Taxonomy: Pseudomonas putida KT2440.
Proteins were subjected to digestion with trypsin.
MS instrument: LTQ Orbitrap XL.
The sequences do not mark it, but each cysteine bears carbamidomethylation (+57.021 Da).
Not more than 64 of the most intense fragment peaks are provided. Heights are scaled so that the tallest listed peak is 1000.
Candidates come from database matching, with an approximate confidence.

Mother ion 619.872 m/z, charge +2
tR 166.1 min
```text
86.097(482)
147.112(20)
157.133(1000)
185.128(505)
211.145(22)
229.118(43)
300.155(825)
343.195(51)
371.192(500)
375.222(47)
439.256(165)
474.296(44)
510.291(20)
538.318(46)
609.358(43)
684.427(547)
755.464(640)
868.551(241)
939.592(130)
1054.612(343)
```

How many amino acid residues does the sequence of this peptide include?
The peptide has 12 residues.

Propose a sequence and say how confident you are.
1. ALDAIAPLVEVK (very high)

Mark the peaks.
86.097 [immonium L/I]; 147.112 [y1]; 157.133 [a2]; 185.128 [b2]; 211.145 [int. PL]; 229.118 [int. LD]; 300.155 [b3]; 343.195 [a4]; 371.192 [b4]; 375.222 [y3]; 439.256 [int. PLVE]; 474.296 [y4]; 538.318 [int. PLVEV]; 684.427 [y6]; 755.464 [y7]; 868.551 [y8]; 939.592 [y9]; 1054.612 [y10]

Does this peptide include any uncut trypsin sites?
Missed sites: 0.

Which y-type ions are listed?
y1, y3, y4, y6, y7, y8, y9 and y10.

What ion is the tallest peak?
It is a2 at m/z 157.133: the first 2 residues (AL), charge 1+, minus CO.

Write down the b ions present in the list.
b2, b3 and b4.